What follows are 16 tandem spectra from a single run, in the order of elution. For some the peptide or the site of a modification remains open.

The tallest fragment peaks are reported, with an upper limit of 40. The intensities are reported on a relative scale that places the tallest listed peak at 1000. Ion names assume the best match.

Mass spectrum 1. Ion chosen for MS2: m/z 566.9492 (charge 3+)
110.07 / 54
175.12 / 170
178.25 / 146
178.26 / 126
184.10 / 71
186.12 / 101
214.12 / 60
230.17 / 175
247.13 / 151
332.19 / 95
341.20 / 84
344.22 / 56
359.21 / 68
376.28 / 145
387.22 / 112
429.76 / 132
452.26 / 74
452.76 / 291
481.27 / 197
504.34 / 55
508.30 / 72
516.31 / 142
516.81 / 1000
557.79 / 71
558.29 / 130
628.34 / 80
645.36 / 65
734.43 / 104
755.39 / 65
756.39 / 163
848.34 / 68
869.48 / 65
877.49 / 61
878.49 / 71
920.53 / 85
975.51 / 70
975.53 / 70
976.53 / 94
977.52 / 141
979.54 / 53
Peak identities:
175.12 y(1)
848.34 y(7)
344.22 b(1)
481.27 b(2)
341.20 b(4)++
332.19 b(4)-H2O++
110.07 H immonium
230.17 tag ion
Peptide call: [+229.1629]-NHLSAVEDQ[+0.9840]DANR
Probability: 0.30
Other contenders: [+229.1629]-NHLSAVEDQDAN[+0.9840]R (0.25)
The peaks do not settle the modification site.

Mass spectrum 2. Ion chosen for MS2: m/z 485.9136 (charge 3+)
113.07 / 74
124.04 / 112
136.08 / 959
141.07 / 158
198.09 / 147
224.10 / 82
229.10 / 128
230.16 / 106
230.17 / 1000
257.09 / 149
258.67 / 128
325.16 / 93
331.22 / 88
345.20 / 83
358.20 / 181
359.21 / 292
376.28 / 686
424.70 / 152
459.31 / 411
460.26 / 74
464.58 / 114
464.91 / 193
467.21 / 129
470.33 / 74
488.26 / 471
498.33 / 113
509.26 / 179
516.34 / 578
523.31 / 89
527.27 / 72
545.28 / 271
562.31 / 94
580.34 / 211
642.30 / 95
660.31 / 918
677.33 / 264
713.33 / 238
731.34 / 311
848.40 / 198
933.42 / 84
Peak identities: no ion series assigned
Peptide call: not identified

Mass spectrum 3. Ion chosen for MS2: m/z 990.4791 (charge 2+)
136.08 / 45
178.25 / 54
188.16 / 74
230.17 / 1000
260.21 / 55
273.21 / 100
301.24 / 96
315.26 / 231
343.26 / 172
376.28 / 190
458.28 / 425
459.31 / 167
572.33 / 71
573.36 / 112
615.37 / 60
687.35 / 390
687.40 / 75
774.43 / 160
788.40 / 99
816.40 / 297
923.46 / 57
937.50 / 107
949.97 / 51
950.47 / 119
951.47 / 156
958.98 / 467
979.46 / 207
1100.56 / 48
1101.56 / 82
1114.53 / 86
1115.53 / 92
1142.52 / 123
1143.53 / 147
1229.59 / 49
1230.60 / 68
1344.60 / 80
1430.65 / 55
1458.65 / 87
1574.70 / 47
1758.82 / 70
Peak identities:
376.28 y(1)
343.26 b(1)
458.28 b(2)
572.33 b(3)
687.35 b(4)
816.40 b(5)
979.46 b(6)
1142.52 b(7)
459.31 y(2)-CH4SO
573.36 y(3)-CH4SO
687.40 y(4)-CH4SO
774.43 y(5)-CH4SO
937.50 y(6)-CH4SO
1100.56 y(7)-CH4SO
315.26 a(1)
788.40 a(5)
951.47 a(6)
1114.53 a(7)
136.08 Y immonium
230.17 tag ion
1115.53 a(7) M+1
1143.53 b(7) M+1
Peptide call: [+229.1629]-IDNN[+0.9840]EYYSNNM[+15.9949]K[+229.1629]
Probability: 0.99

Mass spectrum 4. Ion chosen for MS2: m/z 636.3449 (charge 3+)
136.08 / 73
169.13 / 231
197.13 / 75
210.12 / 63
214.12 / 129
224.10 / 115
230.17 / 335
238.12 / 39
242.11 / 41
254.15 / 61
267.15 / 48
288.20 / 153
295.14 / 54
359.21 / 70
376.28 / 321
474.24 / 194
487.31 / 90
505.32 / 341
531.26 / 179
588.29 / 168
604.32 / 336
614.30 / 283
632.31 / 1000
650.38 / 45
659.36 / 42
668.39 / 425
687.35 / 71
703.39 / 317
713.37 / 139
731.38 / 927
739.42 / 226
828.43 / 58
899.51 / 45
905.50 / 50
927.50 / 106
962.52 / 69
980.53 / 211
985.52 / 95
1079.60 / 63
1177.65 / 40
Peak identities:
376.28 y(1)
505.32 y(2)
668.39 y(3)
739.42 y(4)
980.53 y(7)
1079.60 y(8)
359.21 b(1)
474.24 b(2)
531.26 b(3)
632.31 b(4)
731.38 b(5)
828.43 b(6)
927.50 b(7)
487.31 y(2)-H2O
650.38 y(3)-H2O
905.50 y(6)-H2O
962.52 y(7)-H2O
614.30 b(4)-H2O
713.37 b(5)-H2O
604.32 a(4)
703.39 a(5)
899.51 a(7)
169.13 VP-CO internal
197.13 VP internal
224.10 GTT[-18.0106]-H2O internal
242.11 GTT[-18.0106] internal
254.15 PVG internal
136.08 Y immonium
230.17 tag ion
Peptide call: [+229.1629]-EDGTVPVGTT[-18.0106]AYEK[+229.1629]
Probability: 0.45
Other contenders: [+229.1629]-EDGTVPVGT[-18.0106]TAYEK[+229.1629] (0.45)
The peaks do not settle the modification site.

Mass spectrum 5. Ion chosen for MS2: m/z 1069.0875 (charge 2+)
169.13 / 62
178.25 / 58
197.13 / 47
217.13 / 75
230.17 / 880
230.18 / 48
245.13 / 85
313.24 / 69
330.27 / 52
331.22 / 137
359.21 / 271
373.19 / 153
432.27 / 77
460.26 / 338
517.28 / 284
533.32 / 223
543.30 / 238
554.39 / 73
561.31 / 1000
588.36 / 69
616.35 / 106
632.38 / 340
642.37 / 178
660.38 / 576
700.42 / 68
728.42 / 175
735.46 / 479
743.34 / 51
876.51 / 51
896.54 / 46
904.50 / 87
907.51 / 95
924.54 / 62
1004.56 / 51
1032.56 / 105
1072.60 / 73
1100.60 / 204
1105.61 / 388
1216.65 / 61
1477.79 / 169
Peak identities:
735.46 y(4)
907.51 y(6)
1105.61 y(8)
1477.79 y(11)
359.21 b(1)
460.26 b(2)
561.31 b(3)
660.38 b(4)
904.50 b(6)
1032.56 b(7)
1216.65 y(9)-NH3
543.30 b(3)-H2O
642.37 b(4)-H2O
331.22 a(1)
432.27 a(2)
533.32 a(3)
632.38 a(4)
876.51 a(6)
1004.56 a(7)
169.13 VP-CO internal
197.13 VP internal
217.13 PF-CO internal
245.13 PF internal
373.19 PFQ internal
554.39 K[+229.1629]PV internal
728.42 PTGDK[+229.1629] internal
230.17 tag ion
Peptide call: [+229.1629]-ETTVPFQPTGDK[+229.1629]PVY
Probability: 0.98

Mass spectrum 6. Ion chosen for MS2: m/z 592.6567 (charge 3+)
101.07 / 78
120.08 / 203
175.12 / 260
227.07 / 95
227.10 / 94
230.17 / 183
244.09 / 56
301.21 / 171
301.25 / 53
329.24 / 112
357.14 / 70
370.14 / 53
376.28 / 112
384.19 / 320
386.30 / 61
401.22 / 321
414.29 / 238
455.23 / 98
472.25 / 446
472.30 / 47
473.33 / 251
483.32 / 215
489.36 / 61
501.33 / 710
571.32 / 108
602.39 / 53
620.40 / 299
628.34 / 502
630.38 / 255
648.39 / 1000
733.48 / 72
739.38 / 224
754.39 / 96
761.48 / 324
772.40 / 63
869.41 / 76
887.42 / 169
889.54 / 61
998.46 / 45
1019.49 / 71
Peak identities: no ion series assigned
Peptide call: no peptide assigned

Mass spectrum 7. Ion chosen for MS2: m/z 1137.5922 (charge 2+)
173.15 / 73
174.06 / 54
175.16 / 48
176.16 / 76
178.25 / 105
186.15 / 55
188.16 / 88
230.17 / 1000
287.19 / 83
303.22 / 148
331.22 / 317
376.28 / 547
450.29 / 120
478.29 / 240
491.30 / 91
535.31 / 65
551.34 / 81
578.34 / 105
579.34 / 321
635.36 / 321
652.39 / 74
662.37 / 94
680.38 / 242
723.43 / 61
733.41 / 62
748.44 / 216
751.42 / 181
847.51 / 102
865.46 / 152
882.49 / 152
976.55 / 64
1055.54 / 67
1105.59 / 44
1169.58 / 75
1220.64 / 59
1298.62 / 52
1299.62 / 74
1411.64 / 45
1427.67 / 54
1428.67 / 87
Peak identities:
376.28 y(1)
491.30 y(2)
578.34 y(3)
635.36 y(4)
748.44 y(5)
847.51 y(6)
976.55 y(7)
1105.59 y(8)
331.22 b(1)
478.29 b(2)
579.34 b(3)
680.38 b(4)
751.42 b(5)
865.46 b(6)
1055.54 b(7)
1169.58 b(8)
1298.62 b(9)
1427.67 b(10)
662.37 b(4)-H2O
733.41 b(5)-H2O
303.22 a(1)
450.29 a(2)
551.34 a(3)
652.39 a(4)
723.43 a(5)
230.17 tag ion
1299.62 b(9) M+1
1428.67 b(10) M+1
Peptide call: [+229.1629]-TFTTANW[+3.9949]NEEVLGSDK[+229.1629]
Probability: 0.90

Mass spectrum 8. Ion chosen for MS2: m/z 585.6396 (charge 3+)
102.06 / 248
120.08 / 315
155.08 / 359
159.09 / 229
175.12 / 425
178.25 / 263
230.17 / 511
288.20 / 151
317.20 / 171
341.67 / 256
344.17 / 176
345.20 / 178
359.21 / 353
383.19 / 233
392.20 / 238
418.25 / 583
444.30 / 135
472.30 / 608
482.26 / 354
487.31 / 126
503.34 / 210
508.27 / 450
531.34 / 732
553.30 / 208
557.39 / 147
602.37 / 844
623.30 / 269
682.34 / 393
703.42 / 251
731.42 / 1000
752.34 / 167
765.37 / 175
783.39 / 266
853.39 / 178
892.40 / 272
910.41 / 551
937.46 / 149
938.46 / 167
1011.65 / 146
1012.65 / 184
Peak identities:
175.12 y(1)
508.27 y(3)
623.30 y(4)
752.34 y(5)
853.39 y(6)
910.41 y(7)
317.20 b(1)
418.25 b(2)
531.34 b(3)
602.37 b(4)
731.42 b(5)
344.17 y(2)-NH3
892.40 y(7)-H2O
503.34 a(3)
703.42 a(5)
102.06 E immonium
120.08 F immonium
159.09 W immonium
230.17 tag ion
Peptide call: [+229.1629]-STIAELGTEDFWR at M+1
Probability: 0.99

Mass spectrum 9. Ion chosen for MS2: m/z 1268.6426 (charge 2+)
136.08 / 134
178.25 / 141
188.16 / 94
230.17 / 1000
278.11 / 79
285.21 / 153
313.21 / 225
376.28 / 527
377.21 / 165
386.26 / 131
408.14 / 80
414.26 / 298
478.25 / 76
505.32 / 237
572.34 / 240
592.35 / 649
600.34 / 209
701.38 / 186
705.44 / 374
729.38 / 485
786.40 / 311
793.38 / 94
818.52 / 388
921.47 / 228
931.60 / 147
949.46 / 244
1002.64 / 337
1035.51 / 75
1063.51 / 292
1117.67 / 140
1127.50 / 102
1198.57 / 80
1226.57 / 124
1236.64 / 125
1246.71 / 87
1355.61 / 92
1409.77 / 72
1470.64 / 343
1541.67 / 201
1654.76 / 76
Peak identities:
376.28 y(1)
505.32 y(2)
592.35 y(3)
705.44 y(4)
818.52 y(5)
931.60 y(6)
1002.64 y(7)
1117.67 y(8)
1246.71 y(9)
1409.77 y(10)
377.21 b(1)
478.25 b(2)
793.38 b(4)
1127.50 b(7)
414.26 b(2)-CH4SO
600.34 b(3)-CH4SO
729.38 b(4)-CH4SO
786.40 b(5)-CH4SO
949.46 b(6)-CH4SO
1063.51 b(7)-CH4SO
1226.57 b(8)-CH4SO
1355.61 b(9)-CH4SO
1470.64 b(10)-CH4SO
1541.67 b(11)-CH4SO
1654.76 b(12)-CH4SO
1236.64 p-CH4SO++
408.14 YED internal
136.08 Y immonium
230.17 tag ion
Peptide call: [+229.1629]-M[+15.9949]TWEGYNYEDAILISEK[+229.1629]
Probability: 0.99

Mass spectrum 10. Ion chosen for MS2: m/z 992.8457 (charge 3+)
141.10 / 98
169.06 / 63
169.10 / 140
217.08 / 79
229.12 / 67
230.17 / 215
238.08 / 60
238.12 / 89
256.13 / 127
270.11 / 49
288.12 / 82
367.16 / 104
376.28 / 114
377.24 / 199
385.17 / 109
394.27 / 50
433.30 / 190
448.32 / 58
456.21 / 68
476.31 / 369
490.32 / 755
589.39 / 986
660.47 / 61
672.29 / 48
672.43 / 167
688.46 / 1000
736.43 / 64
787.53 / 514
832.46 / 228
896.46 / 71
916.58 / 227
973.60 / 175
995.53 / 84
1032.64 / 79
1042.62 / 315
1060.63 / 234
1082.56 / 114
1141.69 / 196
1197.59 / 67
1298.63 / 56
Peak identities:
376.28 y(1)
433.30 y(2)
490.32 y(3)
736.43 y(5)
896.46 y(6)
377.24 b(1)
476.31 b(2)
589.39 b(3)
688.46 b(4)
787.53 b(5)
916.58 b(6)
973.60 b(7)
1060.63 b(8)
672.43 y(5)-CH4SO
832.46 y(6)-CH4SO
995.53 y(7)-CH4SO
1082.56 y(8)-CH4SO
1197.59 y(9)-CH4SO
1298.63 y(10)-CH4SO
1042.62 b(8)-H2O
1141.69 b(9)-H2O
448.32 a(2)
660.47 a(4)
1032.64 a(8)
141.10 PA-CO internal
169.10 PA internal
217.08 SE internal
229.12 VE internal
238.12 PAS-H2O internal
256.13 PAS internal
270.11 ASE-H2O internal
288.12 ASE internal
385.17 PASE internal
456.21 PASEA internal
230.17 tag ion
Peptide call: [+229.1629]-FVLVVEGSVPASEATDSYC[+57.0215]M[+15.9949]VGGK[+229.1629]
Probability: 0.99

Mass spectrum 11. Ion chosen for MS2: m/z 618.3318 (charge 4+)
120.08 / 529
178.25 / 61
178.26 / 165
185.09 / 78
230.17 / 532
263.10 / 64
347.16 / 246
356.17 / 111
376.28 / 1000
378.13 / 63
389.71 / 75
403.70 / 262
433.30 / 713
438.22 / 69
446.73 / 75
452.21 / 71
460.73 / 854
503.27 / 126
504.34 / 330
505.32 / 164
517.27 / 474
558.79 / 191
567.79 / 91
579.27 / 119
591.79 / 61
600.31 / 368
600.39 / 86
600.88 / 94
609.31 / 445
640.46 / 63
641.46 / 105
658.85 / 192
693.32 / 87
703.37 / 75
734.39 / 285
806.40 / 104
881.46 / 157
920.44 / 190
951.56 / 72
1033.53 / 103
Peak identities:
376.28 y(1)
433.30 y(2)
504.34 y(3)
734.39 y(5)
881.46 y(6)
579.27 b(3)
693.32 b(4)
347.16 b(4)++
806.40 b(5)
403.70 b(5)++
920.44 b(6)
460.73 b(6)++
1033.53 b(7)
517.27 b(7)++
567.79 b(8)++
703.37 b(11)++
452.21 b(6)-NH3++
558.79 b(8)-H2O++
609.31 b(9)-H2O++
658.85 b(10)-H2O++
263.10 FD internal
378.13 FDD internal
120.08 F immonium
230.17 tag ion
Peptide call: [+229.1629]-D[-18.0106]HDNLNITTVAALFDDAGK[+229.1629]
Probability: 0.45
Other contenders: [+229.1629]-DHD[-18.0106]NLNITTVAALFDDAGK[+229.1629] (0.45)
The peaks do not settle the modification site.

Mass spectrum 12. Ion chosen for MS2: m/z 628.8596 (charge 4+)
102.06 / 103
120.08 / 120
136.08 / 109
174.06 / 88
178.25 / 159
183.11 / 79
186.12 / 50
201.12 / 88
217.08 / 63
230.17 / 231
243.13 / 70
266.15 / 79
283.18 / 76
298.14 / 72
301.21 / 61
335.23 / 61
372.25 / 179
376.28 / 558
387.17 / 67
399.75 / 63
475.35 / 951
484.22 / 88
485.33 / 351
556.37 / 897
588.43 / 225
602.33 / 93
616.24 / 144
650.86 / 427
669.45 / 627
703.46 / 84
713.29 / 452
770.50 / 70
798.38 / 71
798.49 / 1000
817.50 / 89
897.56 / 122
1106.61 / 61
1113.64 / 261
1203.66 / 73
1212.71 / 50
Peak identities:
376.28 y(1)
475.35 y(2)
588.43 y(3)
703.46 y(4)
817.50 y(5)
1106.61 y(7)
1203.66 y(8)
602.33 y(8)++
650.86 y(9)++
301.21 b(1)
372.25 b(2)
485.33 b(3)
556.37 b(4)
669.45 b(5)
798.49 b(6)
897.56 b(7)
1113.64 b(9)
1212.71 b(10)
770.50 a(6)
183.11 VT-H2O internal
201.12 VT internal
217.08 TD internal
243.13 LE internal
266.15 PPA internal
387.17 PAW[+31.9898] internal
484.22 PPAW[+31.9898] internal
616.24 PAW[+31.9898]ND internal
713.29 PPAW[+31.9898]ND internal
102.06 E immonium
230.17 tag ion
Peptide call: [+229.1629]-AAIALEVTDVPPAW[+31.9898]NDIVK[+229.1629]
Probability: 0.85

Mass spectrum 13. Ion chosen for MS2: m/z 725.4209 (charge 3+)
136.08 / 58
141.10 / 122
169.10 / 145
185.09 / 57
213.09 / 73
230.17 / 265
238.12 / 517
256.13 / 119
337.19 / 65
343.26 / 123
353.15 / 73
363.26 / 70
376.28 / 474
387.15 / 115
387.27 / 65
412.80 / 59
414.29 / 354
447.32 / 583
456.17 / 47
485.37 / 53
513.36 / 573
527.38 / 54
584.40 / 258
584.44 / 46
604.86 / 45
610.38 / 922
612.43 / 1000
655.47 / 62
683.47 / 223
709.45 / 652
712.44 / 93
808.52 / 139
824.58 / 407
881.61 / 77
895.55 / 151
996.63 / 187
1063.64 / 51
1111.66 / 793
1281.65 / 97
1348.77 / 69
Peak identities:
387.27 y(3)
712.44 y(6)
1281.65 y(11)
414.29 b(2)
527.38 b(3)
584.40 b(4)
683.47 b(5)
1348.77 b(11)
655.47 a(5)
230.17 tag ion
Peptide call: [+229.1629]-ALIGVPIPDENNPIN[+0.9840]IVR
Probability: 0.80

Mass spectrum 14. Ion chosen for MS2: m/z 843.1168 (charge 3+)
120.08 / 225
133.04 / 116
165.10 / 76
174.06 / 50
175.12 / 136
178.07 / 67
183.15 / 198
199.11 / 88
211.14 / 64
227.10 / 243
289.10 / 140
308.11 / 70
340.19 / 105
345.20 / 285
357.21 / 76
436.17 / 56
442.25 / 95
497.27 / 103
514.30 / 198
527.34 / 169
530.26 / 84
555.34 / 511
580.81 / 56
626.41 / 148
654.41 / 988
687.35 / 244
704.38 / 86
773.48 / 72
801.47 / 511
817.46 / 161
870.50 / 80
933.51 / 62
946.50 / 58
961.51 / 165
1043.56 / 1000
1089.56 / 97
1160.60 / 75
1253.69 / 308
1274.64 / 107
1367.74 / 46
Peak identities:
175.12 y(1)
514.30 y(4)
704.38 y(5)
817.46 y(6)
946.50 y(7)
1043.56 y(8)
1253.69 y(10)
1367.74 y(11)
345.20 b(1)
442.25 b(2)
555.34 b(3)
654.41 b(4)
801.47 b(5)
961.51 b(6)
1089.56 b(7)
1160.60 b(8)
1274.64 b(9)
497.27 y(4)-NH3
687.35 y(5)-NH3
527.34 a(3)
626.41 a(4)
773.48 a(5)
933.51 a(6)
183.15 PI-CO internal
199.11 PE-CO internal
211.14 PI internal
227.10 PE internal
289.10 C[+57.0215]Q internal
308.11 FC[+57.0215] internal
340.19 IPE internal
436.17 FC[+57.0215]Q internal
530.26 PEIW[+3.9949] internal
120.08 F immonium
133.04 C(cam) immonium
Peptide call: [+229.1629]-DPIVFC[+57.0215]QANPIPEIW[+3.9949]PIER
Probability: 0.90

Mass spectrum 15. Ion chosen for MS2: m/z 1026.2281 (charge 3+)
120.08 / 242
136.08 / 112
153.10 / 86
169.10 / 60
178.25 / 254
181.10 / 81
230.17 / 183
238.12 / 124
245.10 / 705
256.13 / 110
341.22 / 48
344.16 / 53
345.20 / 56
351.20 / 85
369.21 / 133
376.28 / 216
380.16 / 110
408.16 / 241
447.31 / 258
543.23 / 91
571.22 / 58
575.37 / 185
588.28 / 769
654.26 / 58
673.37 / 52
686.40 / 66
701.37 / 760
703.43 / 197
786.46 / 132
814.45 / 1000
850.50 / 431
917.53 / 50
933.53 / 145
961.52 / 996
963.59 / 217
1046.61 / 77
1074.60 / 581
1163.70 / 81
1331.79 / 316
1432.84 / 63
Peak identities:
376.28 y(1)
447.31 y(2)
575.37 y(3)
703.43 y(4)
850.50 y(5)
963.59 y(6)
1163.70 y(8)
1331.79 y(10)
1432.84 y(11)
345.20 b(1)
588.28 b(4)
701.37 b(5)
814.45 b(6)
961.52 b(7)
1074.60 b(8)
686.40 y(4)-NH3
673.37 a(5)
786.46 a(6)
933.53 a(7)
1046.61 a(8)
169.10 PA internal
238.12 PAS-H2O internal
245.10 PM[+15.9949] internal
256.13 PAS internal
369.21 PASL internal
408.16 PM[+15.9949]Y internal
571.22 PM[+15.9949]YY internal
120.08 F immonium
136.08 Y immonium
230.17 tag ion
Peptide call: [+229.1629]-N[+0.9840]GADLIFLPM[+15.9949]YYTPASLIFQQAK[+229.1629]
Probability: 0.85
Other contenders: [+229.1629]-N[+0.9840]GADLIFLP[+15.9949]MYYTPASLIFQQAK[+229.1629] (0.15)
The peaks do not settle the modification site.

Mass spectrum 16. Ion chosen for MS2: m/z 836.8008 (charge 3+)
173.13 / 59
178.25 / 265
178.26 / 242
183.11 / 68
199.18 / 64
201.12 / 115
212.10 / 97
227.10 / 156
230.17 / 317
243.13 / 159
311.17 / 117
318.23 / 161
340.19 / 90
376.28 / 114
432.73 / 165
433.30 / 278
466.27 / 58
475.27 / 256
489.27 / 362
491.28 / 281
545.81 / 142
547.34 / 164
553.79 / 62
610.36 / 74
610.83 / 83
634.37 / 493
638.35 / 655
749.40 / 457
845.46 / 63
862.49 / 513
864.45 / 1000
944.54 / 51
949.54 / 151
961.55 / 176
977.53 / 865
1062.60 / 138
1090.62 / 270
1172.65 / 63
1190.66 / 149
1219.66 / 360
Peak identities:
376.28 y(1)
433.30 y(2)
547.34 y(3)
634.37 y(4)
749.40 y(5)
862.49 y(6)
961.55 y(7)
1062.60 y(8)
1190.66 y(10)
491.28 b(2)
638.35 b(3)
864.45 b(5)
977.53 b(6)
1090.62 b(7)
1219.66 b(8)
845.46 y(6)-NH3
944.54 y(7)-NH3
1172.65 y(10)-H2O
610.36 a(3)
949.54 a(6)
173.13 TV-CO internal
183.11 TV-H2O internal
201.12 TV internal
227.10 PE internal
243.13 EI internal
340.19 PEI internal
230.17 tag ion
Peptide call: [+229.1629]-AW[+3.9949]FPEIIEVGATVLDSNGK[+229.1629]
Probability: 0.90

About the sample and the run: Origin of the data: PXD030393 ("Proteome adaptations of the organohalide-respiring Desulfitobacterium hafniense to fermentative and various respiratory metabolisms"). Taxonomy: Desulfitobacterium hafniense DCB-2. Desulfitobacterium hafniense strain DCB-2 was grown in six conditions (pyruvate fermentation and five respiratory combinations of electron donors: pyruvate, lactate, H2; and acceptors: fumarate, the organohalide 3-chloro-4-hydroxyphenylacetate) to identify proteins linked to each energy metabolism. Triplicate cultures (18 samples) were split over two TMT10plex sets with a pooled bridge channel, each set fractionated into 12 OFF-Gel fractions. Experimental condition: strain: DCB-2; material: cells; extract: OFF-Gel peptide fraction; fraction: 01. Digested with trypsin. Peptides were fragmented with HCD and the spectra were recorded on Orbitrap Fusion Lumos.